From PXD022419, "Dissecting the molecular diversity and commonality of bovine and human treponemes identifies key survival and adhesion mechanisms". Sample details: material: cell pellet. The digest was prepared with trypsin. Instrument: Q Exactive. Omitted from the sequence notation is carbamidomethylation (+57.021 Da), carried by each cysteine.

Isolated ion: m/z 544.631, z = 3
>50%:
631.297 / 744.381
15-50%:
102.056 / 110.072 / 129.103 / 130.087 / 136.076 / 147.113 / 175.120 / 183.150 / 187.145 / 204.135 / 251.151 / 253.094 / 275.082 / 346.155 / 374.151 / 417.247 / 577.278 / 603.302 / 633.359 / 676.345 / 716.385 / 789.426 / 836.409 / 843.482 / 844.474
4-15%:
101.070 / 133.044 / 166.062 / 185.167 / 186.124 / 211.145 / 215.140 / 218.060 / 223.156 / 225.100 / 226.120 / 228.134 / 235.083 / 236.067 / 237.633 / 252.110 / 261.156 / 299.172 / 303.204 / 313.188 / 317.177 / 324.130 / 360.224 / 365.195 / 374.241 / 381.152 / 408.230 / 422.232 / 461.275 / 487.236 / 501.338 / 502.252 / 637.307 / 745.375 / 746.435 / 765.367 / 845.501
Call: LHNHEIVLVCGGVGK, probability 99%
Molecular formula: C71H118N22O20S; Cleavages seen: 13 of 14; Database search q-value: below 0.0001
Identified fragments:
147.113	y1 +K
204.135	y2 +G
303.204	y3 +V
360.224	y4 +G
417.247	y5 +G
577.278	y6 +C
676.345	y7 +V
789.426	y8 +L
251.151	b2 +LH
365.195	b3 +N
502.252	b4 +H
631.297	b5 +E
744.381	b6 +I
422.232	b7(2+) +V
129.103	y1-H2O
130.087	y1-NH3
186.124	y2-H2O
223.156	a2
603.302	a5
716.385	a6
275.082	int(CGG)
374.151	int(VCGG)
381.152	int(NHE)
102.056	E immonium
110.072	H immonium
133.044	C(cam) immonium
Probable second peptide in the scan: DHAQWFER, 2+, precursor 544.75. Ions: y1 175.120, b2 253.094, b3 324.130, y4 637.307, y5 765.367, y6 836.409